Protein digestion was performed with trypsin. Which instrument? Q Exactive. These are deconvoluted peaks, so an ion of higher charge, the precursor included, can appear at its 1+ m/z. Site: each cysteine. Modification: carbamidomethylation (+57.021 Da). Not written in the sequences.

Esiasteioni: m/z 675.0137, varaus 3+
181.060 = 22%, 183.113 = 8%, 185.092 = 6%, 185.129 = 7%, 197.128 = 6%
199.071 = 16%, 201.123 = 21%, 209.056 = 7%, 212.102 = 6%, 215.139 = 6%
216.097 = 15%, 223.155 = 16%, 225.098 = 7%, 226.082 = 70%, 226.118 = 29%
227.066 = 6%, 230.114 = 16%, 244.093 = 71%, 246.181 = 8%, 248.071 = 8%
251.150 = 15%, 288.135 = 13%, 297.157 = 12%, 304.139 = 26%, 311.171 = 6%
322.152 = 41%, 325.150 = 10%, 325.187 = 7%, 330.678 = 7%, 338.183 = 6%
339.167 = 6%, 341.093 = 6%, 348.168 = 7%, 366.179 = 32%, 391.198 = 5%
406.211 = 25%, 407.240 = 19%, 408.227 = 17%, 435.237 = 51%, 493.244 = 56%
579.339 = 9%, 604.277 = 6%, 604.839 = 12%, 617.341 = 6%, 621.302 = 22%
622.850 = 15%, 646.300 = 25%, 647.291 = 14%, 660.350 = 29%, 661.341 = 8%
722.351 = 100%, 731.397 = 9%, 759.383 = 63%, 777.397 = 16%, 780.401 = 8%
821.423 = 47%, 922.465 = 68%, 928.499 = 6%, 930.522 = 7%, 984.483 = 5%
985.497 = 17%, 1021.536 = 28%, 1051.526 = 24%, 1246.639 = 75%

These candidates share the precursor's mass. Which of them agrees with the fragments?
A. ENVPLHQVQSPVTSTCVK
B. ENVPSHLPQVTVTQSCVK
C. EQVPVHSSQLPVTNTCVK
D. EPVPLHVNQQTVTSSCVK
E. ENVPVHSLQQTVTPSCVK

B, peptide ENVPSHLPQVTVTQSCVK. b and y ions matched in the spectrum: 4 for A, 11 for B, 7 for C, 4 for D and 4 for E.

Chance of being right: 0.99
Peak assignments: 722.351 y6, 1246.639 y11, 244.093 b2, 226.082 b2-H2O, 922.465 y8, 759.383 b7-H2O, 493.244 y4, 435.237 PSHL internal, 821.423 y7, 322.152 PSH internal, 226.118 PQ internal, 660.350 PSHLPQ internal, 1021.536 y9, 304.139 PSH-H2O internal, 646.300 b6-H2O, 406.211 y3, 621.302 y5, 201.123 VT internal, 230.114 TQ internal, 223.155 HL-CO internal, 777.397 b7, 216.097 a2, 251.150 HL internal, 325.150 b3-H2O, 246.181 y2, 183.113 VT-H2O internal, 248.071 SC internal, 325.187 PQV internal, 225.098 SH internal, 197.128 VP internal, 227.066 b2-NH3, 212.102 TQ-H2O internal, 338.183 SHL internal, 311.171 NVP internal, 185.092 PS internal, 604.277 y5-NH3, 984.483 b9-H2O